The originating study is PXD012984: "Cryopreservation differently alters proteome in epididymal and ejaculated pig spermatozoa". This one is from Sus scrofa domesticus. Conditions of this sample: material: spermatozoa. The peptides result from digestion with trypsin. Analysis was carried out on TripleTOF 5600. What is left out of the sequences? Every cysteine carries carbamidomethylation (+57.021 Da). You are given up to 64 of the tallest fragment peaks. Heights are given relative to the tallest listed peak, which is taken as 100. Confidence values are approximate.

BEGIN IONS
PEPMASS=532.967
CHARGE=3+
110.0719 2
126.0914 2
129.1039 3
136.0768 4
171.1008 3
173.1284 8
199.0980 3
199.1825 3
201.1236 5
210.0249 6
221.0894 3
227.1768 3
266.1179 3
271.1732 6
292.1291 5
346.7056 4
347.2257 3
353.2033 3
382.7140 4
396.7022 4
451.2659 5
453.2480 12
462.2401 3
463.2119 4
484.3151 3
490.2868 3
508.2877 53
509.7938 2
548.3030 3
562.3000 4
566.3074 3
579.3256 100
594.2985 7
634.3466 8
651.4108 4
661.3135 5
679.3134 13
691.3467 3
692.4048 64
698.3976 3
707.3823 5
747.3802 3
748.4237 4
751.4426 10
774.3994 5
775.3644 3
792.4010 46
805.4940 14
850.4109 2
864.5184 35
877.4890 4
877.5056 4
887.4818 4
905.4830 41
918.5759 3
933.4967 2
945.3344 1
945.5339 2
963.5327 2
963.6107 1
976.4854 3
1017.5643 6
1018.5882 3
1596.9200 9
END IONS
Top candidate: TPHQSQLLIAGYLR
Assignment confidence: 0.99
Molecular formula: C72H117N21O20; Explained intensity: 68%; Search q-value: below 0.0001; Observed mass: 1595.879 Da; Order not fixed by the main ion series: P2-Q6, Y12-R14
Matched peaks:
451.2659: y3+
508.2877: y4+
579.3256: y5+
692.4048: y6+
346.7056: y6++
805.4940: y7+
918.5759: y8+
748.4237: y13++
679.3134: b6+
792.4010: b7+
396.7022: b7++
905.4830: b8+
453.2480: b8++
509.7938: b9++
271.1732: y2-NH3+
562.3000: y5-NH3+
775.3644: b7-NH3+
887.4818: b8-H2O+
877.4890: a8+
199.1825: internal-LL-CO
227.1768: internal-LL
292.1291: internal-AGY
110.0719: H immonium
136.0768: Y immonium